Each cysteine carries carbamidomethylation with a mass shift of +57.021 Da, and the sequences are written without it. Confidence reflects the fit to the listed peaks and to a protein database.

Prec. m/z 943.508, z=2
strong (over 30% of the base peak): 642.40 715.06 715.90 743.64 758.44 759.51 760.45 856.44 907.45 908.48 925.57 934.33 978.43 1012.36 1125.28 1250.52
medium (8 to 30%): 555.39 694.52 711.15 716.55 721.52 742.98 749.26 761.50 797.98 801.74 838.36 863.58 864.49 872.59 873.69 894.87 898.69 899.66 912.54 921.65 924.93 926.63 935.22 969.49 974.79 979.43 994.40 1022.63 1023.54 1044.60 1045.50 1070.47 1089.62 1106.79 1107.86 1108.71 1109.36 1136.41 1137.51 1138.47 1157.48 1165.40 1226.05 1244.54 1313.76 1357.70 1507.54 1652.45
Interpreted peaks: y5 (555.39), y6 (642.40), y7 (743.64), y8 (856.44), y9 (969.49), y10 (1070.47), y11 (1157.48), y13 (1357.70), y18 2+ (908.48), b14-H2O (1313.76), prec-H2O 2+ (934.33)
Best match: ALSSAVSISTILTSSYASK, probability 99%
Molecular formula: C82H140N20O30 | Explained intensity: 19% | Cleavages seen: 9 of 18 | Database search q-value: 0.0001 | Residues the ladder does not order: L2-V6, S7-I8, S15-K19

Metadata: The sample was sourced from Verticillium longisporum. Recorded for this sample: strain: Vl43; material: culture supernatant (exoproteome); medium: simulated xylem medium; time: 4 days in test medium after 4 days pre-culture. Enzymatic digestion was performed using trypsin. How were the spectra acquired? On LTQ Orbitrap Velos, using CID. Fragment tolerance: 0.5 m/z.